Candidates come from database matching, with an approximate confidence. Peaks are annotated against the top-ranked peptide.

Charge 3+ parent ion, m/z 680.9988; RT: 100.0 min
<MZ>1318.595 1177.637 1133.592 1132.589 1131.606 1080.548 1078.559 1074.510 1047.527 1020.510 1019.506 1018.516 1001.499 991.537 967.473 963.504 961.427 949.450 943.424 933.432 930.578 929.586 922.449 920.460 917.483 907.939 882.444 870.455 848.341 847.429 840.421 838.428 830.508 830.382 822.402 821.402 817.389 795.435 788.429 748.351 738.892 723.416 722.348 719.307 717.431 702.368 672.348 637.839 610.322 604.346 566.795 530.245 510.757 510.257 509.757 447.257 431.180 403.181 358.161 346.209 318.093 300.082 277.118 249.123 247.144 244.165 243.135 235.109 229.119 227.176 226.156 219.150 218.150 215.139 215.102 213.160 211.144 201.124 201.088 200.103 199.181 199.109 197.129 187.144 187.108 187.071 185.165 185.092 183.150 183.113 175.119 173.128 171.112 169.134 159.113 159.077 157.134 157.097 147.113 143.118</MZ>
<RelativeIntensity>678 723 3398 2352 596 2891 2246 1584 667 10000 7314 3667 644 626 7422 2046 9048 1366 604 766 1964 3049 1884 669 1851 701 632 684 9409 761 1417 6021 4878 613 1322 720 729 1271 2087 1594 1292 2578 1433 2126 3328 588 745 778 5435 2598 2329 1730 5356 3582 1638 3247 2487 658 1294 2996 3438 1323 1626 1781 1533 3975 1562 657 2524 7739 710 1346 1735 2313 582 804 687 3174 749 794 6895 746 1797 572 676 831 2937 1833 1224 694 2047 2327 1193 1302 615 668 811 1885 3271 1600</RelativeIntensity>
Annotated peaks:
y1 147.113
y2 218.150
y4 346.209
y5 447.257
y6 610.322
y7 723.416
y8 838.428
y9 967.473
y10 1080.548
b6 719.307
b7 848.341
b8 961.427
b9 1074.510
b11 1318.595
y2-NH3 201.124
y8-NH3 821.402
y9-H2O 949.450
b3-H2O 2+ 185.092
b8-H2O 943.424
a8 933.432
GAA internal 200.103
LED internal 358.161
Putative peptide: KEETC(cam)AEILEDLYTGAAK (confident, 99%)
Mods: carbamidomethylation on C5
Molecular formula: C87H141N21O33S
Precursor mass error: +1.2 ppm
Measured neutral mass: 2039.975 Da
Order taken from the database: K1-A6, G15-A16

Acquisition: Protein digestion was performed with trypsin.